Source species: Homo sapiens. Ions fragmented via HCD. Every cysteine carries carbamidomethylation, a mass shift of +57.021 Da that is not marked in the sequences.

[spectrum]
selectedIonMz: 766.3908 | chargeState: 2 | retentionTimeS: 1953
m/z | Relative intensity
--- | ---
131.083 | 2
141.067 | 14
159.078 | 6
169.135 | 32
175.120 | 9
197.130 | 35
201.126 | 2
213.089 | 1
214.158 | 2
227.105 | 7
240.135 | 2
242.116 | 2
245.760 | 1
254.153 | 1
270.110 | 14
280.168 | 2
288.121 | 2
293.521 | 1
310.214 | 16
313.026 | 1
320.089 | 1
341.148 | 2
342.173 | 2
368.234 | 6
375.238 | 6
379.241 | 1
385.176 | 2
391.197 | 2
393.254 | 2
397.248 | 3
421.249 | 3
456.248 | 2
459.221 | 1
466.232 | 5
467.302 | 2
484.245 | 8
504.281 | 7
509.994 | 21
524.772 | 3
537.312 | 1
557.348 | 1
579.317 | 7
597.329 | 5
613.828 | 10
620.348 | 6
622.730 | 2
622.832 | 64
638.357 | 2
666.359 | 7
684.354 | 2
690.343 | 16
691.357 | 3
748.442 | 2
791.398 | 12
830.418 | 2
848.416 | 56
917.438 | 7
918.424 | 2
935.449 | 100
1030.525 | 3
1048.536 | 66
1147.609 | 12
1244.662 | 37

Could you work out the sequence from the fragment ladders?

Neutral mass 1530.767 Da (precursor m/z 766.3908, 2+).

In the y series, reading runs from the C-terminus and begins at water plus a proton (19.018):
y1 175.120: +156.102 = R
y3 375.238: +200.118 = a gap that could be L/I + S, or T + V
y4 504.281: +129.043 = E
y ion 690.343: +186.062 = a gap that could be W, or A + D, or E + G
y ion 791.398: +101.055 = T
y ion 848.416: +57.018 = G
y ion 935.449: +87.033 = S
y ion 1048.536: +113.087 = L/I
y ion 1147.609: +99.073 = V
y ion 1244.662: +97.053 = P
MH+ - last y ion: 287.11 = a gap that could be T + W

b series, N-terminal residue first, counted from a proton (1.007):
b2 159.078: +158.071 = a gap that could be A + S, or G + T
b3 288.121: +129.043 = tentatively E
b4 385.176: +97.055 = P
b5 484.245: +99.069 = V
b6 597.329: +113.084 = L/I

Reading, N- to C-terminus: <158.071><129.043>PVLSGT<186.062>E<200.118>R (unresolved stretches are given as masses). Mass does not tell L from I, so L stands for either.

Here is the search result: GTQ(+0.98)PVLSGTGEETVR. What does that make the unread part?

- GT: calculated 158.069, observed 158.071
- Q(+0.98): calculated 129.043, observed 129.043
- GE: calculated 186.064, observed 186.062
- TV: calculated 200.116, observed 200.118
Its calculated mass is 1530.753 Da, and the precursor gives 1530.767.

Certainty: very strong, 99%
Explained peaks:
- a2, 131.083
- b2-H2O, 141.067
- b2, 159.078
- internal PV-CO, 169.135
- y1, 175.120
- internal PV, 197.130
- internal LS, 201.126
- internal Q(+0.98)P, 227.105
- b3-H2O, 270.110
- b3, 288.121
- internal PVL, 310.214
- y3, 375.238
- b4, 385.176
- internal PVLS, 397.248
- a5, 456.248
- y9-H2O²⁺, 459.221
- b5-H2O, 466.232
- b5, 484.245
- y4, 504.281
- y10²⁺, 524.772
- b6-H2O, 579.317
- b6, 597.329
- y12-H2O²⁺, 613.828
- y12²⁺, 622.832
- y6, 690.343
- y7, 791.398
- y8, 848.416
- y9-H2O, 917.438
- y9-NH3, 918.424
- y9, 935.449
- y10-H2O, 1030.525
- y10, 1048.536
- y11, 1147.609
- y12, 1244.662